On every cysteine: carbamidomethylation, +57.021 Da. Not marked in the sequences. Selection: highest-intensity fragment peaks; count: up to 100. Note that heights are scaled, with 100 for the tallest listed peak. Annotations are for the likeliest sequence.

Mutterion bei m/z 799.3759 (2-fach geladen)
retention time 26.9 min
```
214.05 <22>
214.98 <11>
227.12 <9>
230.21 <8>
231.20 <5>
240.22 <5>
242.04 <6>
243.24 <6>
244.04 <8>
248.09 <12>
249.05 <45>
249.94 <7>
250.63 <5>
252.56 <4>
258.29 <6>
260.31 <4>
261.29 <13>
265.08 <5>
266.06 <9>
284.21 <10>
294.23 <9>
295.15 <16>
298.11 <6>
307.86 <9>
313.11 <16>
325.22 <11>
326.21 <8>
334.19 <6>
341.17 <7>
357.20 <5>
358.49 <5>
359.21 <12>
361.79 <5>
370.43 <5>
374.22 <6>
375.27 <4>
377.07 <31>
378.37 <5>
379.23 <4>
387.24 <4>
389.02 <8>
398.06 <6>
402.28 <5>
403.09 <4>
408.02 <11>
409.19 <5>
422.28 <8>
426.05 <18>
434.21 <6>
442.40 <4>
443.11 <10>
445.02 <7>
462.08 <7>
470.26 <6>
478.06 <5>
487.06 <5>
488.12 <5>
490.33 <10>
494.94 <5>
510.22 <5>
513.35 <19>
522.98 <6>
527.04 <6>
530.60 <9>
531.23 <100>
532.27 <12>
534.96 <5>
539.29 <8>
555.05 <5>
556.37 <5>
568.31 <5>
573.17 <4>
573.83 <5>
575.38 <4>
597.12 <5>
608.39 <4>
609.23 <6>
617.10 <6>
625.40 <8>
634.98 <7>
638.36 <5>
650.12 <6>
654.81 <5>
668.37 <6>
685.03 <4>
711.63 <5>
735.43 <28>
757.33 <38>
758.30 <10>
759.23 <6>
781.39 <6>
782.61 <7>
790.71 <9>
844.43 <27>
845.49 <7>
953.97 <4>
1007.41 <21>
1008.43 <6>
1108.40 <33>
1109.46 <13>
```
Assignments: 531.23 y5, 249.05 b2, 757.33 y7, 1108.40 y10, 377.07 b3 or y3, 844.43 y8, 1007.41 y9, 1109.46 y10+i, 359.21 y3-H2O or b3-H2O, 248.09 y2, 532.27 y5+i, 490.33 b4, 758.30 y7+i, 845.49 y8+i, 1008.43 y9+i, 434.21 y4, 573.17 b5-H2O
Suggested sequence: TM(+15.99)QLTYSPEPGETK
Reliability: 0.50
Lower-ranked matches: TM(+15.99)QITYSPEPGETK [0.50]
These differ only by I and L, which have the same mass.
Observed mass: 1596.737 Da

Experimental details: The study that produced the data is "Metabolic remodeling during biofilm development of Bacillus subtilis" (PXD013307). organism=Bacillus subtilis subsp. subtilis NCIB 3610 = ATCC 6051 = DSM 10. Recorded for this sample: strain: NCIB 3610; material: pellicle biofilm cells; time: 32 h. The digesting enzyme was trypsin. Precursor fragmentation: HCD. Fragment m/z values are accurate only to about 0.5.